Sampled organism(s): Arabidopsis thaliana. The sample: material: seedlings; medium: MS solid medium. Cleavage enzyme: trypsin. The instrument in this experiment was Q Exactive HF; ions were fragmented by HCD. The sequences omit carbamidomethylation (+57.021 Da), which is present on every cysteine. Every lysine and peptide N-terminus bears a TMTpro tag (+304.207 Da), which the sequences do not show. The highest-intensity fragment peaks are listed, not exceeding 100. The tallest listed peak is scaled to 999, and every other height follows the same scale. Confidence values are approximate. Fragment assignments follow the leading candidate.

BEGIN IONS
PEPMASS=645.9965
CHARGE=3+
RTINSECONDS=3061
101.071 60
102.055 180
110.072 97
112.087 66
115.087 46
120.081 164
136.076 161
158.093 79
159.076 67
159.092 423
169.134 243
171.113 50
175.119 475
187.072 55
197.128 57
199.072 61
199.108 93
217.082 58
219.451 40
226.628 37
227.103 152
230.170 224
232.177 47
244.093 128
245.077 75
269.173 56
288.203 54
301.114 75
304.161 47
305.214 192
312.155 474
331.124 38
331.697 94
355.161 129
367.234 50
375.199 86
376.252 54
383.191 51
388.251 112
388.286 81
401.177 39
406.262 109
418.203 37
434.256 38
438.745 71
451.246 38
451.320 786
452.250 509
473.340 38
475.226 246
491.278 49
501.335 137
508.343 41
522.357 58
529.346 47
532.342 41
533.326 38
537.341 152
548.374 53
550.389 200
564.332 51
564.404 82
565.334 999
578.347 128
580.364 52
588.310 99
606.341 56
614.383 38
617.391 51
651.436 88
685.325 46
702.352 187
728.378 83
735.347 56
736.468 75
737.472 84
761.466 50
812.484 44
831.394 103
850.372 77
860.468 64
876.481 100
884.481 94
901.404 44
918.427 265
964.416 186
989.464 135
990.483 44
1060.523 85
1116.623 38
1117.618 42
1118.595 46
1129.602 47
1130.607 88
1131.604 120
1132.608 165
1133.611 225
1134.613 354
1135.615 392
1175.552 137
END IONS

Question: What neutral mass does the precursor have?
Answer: 1934.968 Da, obtained as 3 × (m/z − 1.00728).

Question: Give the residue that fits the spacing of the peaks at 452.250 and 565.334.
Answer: Here the gap is 113.084, a match for leucine or isoleucine (L/I) with its residue mass of 113.084.

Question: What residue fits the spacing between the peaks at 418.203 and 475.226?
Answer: The spacing of 57.023 matches glycine (G), whose residue mass is 57.021.

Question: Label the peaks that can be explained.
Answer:
102.055	imm. E
112.087	imm. R-NH3
158.093	y1-NH3
175.119	y1
301.114	int GNE
304.161	y2
305.214	whole tag
312.155	int PVD
331.124	int SEN
383.191	int PVDA
401.177	y3-NH3
418.203	y3
452.250	b1
475.226	y4
501.335	b2-CH4SO
537.341	a2
565.334	b2
588.310	y5
685.325	y6-NH3
702.352	y6
812.484	b5-CH4SO
831.394	y7
876.481	b5
901.404	y8-NH3
918.427	y8
989.464	y9

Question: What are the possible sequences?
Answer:
1. M[+15.9949]IPVDAASENLGNER (very high, 99%)

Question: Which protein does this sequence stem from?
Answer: RING-type E3 ubiquitin transferase (Q8LG38), residues 269 to 283; number of other genes with the same peptide: 2.